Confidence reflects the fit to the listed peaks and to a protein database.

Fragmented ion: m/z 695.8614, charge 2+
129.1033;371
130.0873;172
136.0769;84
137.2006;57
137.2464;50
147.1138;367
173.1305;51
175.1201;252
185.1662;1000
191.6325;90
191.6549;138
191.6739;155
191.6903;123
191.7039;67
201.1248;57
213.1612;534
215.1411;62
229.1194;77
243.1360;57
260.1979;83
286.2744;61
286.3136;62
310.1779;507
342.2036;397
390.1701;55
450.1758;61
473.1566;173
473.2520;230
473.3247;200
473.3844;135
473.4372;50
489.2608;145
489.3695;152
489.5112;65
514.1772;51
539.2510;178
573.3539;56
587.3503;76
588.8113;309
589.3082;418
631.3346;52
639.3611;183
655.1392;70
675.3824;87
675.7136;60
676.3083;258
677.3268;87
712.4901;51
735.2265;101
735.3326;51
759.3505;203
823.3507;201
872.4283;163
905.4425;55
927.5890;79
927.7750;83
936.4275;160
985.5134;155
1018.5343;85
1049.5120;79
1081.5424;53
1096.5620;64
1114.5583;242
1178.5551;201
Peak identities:
147.1138 y1
310.1779 y2
539.2510 y4
676.3083 y5
823.3507 y6
936.4275 y7
1049.5120 y8
1178.5551 y9
213.1612 b2
342.2036 b3
1081.5424 b9
129.1033 y1-H2O
130.0873 y1-NH3
759.3505 y6-CH4SO
872.4283 y7-CH4SO
985.5134 y8-CH4SO
1114.5583 y9-CH4SO
185.1662 a2
201.1248 internal VE-CO
215.1411 internal EL-CO
229.1194 internal VE
243.1360 internal EL
514.1772 internal M(ox)HND
136.0769 imm(Y)
Best match: LVELLM(ox)HNDYK
Confidence in the match: secure
Theoretical neutral mass: 1389.6962 Da
Precursor mass error: +8.6 ppm
Explained intensity: 56%

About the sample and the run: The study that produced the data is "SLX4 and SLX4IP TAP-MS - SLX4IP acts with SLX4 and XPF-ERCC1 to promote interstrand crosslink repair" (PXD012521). The sample comes from Homo sapiens. Recorded for this sample: strain: HEK293T; material: cells; treatment: untreated; extract: tandem affinity purification (streptavidin and S-protein beads). The protease used was trypsin. The instrument was Q Exactive, and the fragmentation method was HCD.